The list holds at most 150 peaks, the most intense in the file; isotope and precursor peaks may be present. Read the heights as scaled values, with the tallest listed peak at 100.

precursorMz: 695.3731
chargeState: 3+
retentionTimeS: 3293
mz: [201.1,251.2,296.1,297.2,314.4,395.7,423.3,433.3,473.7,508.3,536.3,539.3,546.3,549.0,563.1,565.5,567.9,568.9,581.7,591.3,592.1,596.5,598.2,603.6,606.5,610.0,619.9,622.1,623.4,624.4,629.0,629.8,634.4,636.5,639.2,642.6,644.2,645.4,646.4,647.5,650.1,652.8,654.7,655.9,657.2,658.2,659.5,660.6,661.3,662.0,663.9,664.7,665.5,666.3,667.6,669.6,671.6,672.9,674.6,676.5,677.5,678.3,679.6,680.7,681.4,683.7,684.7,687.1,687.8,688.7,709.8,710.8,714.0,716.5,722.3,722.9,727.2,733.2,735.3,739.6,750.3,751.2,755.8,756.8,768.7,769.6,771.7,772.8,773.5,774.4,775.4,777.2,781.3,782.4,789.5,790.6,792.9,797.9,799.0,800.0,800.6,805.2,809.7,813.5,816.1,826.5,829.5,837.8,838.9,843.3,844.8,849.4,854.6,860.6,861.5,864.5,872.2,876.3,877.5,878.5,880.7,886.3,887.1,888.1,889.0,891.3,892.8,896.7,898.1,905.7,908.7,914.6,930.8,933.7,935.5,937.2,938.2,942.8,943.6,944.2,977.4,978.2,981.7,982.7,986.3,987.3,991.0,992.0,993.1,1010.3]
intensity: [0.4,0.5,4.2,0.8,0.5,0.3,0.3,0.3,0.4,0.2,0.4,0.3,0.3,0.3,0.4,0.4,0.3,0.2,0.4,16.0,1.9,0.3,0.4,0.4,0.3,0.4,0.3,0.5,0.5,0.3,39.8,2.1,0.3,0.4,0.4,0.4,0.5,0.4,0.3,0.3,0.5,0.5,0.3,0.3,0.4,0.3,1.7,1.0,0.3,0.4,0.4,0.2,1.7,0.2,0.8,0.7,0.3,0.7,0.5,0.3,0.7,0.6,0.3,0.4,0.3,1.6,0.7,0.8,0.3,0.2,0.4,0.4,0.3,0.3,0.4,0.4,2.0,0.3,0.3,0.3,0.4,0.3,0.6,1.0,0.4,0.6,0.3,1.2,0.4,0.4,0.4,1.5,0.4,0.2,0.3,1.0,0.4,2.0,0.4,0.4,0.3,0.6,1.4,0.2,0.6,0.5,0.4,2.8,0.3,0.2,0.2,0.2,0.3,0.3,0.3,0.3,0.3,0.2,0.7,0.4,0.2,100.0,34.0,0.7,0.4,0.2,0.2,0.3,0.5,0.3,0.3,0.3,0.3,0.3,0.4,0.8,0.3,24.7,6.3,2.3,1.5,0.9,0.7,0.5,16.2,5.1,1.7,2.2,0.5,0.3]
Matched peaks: 837.8 [y15^2], 886.3 [y16^2], 591.3 [y16^3], 942.8 [y17^2], 629.0 [y17^3], 986.3 [y18^2], 296.1 [b3-18]
Peptide call: ISLPENLVAELDGVAMREK - 0.90
Modifications: none; Elemental formula: C90H154N24O30S; Bonds covered: 4 of 18; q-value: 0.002; Source protein: Antitoxin EndoAI (ndoAI, P96621); Taxon: Bacillus subtilis

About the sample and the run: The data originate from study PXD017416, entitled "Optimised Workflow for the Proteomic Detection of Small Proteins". The biological source of the sample is Bacillus subtilis subsp. subtilis str. 168. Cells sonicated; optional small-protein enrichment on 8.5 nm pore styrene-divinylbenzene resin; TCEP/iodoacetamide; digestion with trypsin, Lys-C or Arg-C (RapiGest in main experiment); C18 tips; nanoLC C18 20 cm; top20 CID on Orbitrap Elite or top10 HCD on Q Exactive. Experimental condition: strain: 168 trp+; material: cells (intracellular proteins); extract: Lys-C digest; method: LTQ Orbitrap Elite, CID. Digested with trypsin. Method used for fragmentation: CID. Expect fragment mass errors of up to 0.5 m/z.